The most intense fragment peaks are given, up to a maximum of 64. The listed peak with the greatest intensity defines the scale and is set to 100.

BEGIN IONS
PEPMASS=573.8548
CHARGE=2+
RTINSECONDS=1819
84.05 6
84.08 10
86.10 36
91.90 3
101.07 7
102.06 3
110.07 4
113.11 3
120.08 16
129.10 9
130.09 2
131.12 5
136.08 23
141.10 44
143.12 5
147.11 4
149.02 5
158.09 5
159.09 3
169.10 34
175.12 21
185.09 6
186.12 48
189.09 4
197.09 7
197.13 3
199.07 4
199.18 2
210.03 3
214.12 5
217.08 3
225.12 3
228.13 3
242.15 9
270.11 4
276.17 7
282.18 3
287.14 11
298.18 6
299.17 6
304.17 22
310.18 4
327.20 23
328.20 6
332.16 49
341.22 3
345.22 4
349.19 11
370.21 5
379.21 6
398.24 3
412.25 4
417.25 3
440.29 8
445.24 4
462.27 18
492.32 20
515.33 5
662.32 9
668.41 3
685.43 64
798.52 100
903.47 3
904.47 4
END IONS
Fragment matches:
Imm-L/I: 86.10
Imm-Y: 136.08
y1-NH3+: 158.09
y1+: 175.12
int. LGG: 228.13
int. GLA: 242.15
int. GGLA: 299.17
y3-NH3+: 328.20
b2-NH3+: 332.16
int. LLGG: 341.22
y3+: 345.22
b2+: 349.19
b3-NH3+: 445.24
b3+: 462.27
y9++: 492.32
y5+: 515.33
y7-NH3+: 668.41
y7+: 685.43
y8+: 798.52
Proposed peptide: YK(+57.02)LLGGLAVR - fairly high; or (+57.02)-YKLLGGLAVR - very low
These differ only in where the modification sits.
Modified residues: carbamidomethylation on K2 | Chemical formula: C53H91N15O13 | Calculated monoisotopic mass: 1145.6921 Da | Intensity explained: 51% | Cleavages seen: 6 of 9 | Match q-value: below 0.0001 | Protein match: Small ribosomal subunit protein uS3 (RPS3, P23396) | Organism: Homo sapiens | Precursor neutral mass: 1145.695 Da

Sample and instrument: Organism of origin: Homo sapiens. Sample conditions: strain: HEK293T; material: cells; treatment: paclitaxel (mitotic arrest); time: mitosis; medium: DMEM with 10% fetal bovine serum; extract: anti-FLAG immunoprecipitation, in-gel digest. Cleaved with trypsin. Instrument used: Q Exactive HF. Fragmentation used: HCD.